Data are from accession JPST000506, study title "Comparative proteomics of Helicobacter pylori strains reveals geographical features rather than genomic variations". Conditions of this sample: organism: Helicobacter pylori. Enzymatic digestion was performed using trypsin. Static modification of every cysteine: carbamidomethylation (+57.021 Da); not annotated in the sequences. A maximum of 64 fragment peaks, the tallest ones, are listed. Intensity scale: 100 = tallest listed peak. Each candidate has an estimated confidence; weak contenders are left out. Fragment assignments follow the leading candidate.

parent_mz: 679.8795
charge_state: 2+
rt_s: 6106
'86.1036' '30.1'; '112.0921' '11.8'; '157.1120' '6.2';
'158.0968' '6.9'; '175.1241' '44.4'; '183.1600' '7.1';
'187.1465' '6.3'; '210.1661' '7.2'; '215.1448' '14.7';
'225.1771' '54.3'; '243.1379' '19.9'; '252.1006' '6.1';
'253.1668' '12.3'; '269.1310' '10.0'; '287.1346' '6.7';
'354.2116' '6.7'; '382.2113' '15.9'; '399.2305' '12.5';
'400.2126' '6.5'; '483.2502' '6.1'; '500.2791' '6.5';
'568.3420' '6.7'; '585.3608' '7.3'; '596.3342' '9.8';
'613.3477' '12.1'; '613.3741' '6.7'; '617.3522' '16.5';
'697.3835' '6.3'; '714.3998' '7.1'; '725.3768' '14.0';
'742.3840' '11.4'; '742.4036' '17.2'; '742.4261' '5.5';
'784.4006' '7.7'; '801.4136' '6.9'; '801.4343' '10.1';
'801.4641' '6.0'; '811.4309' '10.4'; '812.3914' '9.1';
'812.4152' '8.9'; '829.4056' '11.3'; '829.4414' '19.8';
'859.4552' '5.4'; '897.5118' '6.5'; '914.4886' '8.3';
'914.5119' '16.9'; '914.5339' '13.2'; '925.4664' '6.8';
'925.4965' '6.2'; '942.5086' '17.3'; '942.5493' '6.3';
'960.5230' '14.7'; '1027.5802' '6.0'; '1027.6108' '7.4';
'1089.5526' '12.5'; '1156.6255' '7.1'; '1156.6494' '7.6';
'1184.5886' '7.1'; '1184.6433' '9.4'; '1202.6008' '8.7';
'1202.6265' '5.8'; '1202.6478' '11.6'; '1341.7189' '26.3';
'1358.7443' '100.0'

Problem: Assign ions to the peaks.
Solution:
617.3522,y5
960.5230,y8 +TLE
1089.5526,y9 +E
1202.6478,y10 +L
399.2305,b3 +RLE
500.2791,b4 +T
613.3741,b5 +L
742.4036,b6 +E
829.4414,b7 +S
942.5086,b8 +I
1184.6433,b10 +LE
287.1346,y2-NH3
400.2126,y3-NH3
253.1668,b2-NH3
382.2113,b3-NH3
483.2502,b4-NH3
596.3342,b5-NH3
725.3768,b6-NH3
811.4309,b7-H2O
812.4152,b7-NH3
925.4965,b8-NH3
585.3608,a5
714.3998,a6
801.4343,a7
914.5119,a8
1156.6494,a10
1358.7443,prec

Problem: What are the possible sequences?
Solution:
1. RLETLESILER, confident, 99%

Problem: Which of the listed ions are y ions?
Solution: y5, y8, y9 and y10.

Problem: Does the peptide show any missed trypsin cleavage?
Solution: The number of missed sites is 1: after R1.

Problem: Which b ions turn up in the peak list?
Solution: b3, b4, b5, b6, b7, b8 and b10.